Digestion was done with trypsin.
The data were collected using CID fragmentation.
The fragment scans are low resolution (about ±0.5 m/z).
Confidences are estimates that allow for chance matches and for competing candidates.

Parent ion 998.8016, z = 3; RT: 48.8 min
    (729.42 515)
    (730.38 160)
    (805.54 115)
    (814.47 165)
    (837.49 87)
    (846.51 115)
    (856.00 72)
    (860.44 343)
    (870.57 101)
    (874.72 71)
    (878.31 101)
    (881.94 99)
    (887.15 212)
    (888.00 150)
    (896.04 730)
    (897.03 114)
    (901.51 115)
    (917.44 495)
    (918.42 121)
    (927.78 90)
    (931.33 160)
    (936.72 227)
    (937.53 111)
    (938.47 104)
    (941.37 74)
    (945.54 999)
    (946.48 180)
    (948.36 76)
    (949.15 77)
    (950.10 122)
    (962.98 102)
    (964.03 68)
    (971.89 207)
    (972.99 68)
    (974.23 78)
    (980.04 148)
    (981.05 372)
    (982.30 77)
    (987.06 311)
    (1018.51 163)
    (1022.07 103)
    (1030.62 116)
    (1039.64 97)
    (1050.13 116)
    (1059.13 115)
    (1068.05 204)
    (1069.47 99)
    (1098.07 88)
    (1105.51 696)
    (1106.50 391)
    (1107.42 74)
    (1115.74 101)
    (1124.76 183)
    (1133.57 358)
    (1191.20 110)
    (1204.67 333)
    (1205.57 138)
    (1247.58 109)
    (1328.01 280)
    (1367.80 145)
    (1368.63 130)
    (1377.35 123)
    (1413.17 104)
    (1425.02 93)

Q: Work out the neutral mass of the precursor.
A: From (m/z − 1.00728) × 3 we get 2993.383 Da.

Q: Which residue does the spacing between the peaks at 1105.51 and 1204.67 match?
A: Spacing 99.16 -> valine (V), residue mass 99.07.

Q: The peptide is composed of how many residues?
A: The peptide is 29 residues long.

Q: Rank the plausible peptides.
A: {"VAAVC[Carbamidomethyl]NDASVSHSSNQYVSTGMPTEAALK": "99%"}

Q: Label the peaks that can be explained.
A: 729.42 y7 | 860.44 y8 | 917.44 y9 | 1018.51 y10 | 1105.51 y11 | 1204.67 y12 | 1247.58 y24++ | 1377.35 y26++ | 814.47 b16++ | 896.04 b17++ | 945.54 b18++ | 1039.64 b20++ | 1068.05 b21++ | 980.04 b19-H2O++ | 1030.62 b20-H2O++ | 1059.13 b21-H2O++ | 805.54 y15++ or b16-H2O++ | 918.42 y9 M+1 | 1106.50 y11 M+1 | 1205.57 y12 M+1

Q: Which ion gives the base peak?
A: The peak at m/z 945.54 is the ion b18++, which here means the first 18 residues (VAAVCNDASVSHSSNQYV), charge 2+.

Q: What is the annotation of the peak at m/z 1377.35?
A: Ion: y26++. m/z: 1377.35. Corresponds to the last 26 residues (VCNDASVSHSSNQYVSTGMPTEAALK), charge 2+.

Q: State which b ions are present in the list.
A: b16, b17, b18, b20 and b21.

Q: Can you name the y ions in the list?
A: y7, y8, y9, y10, y11, y12, y24 and y26.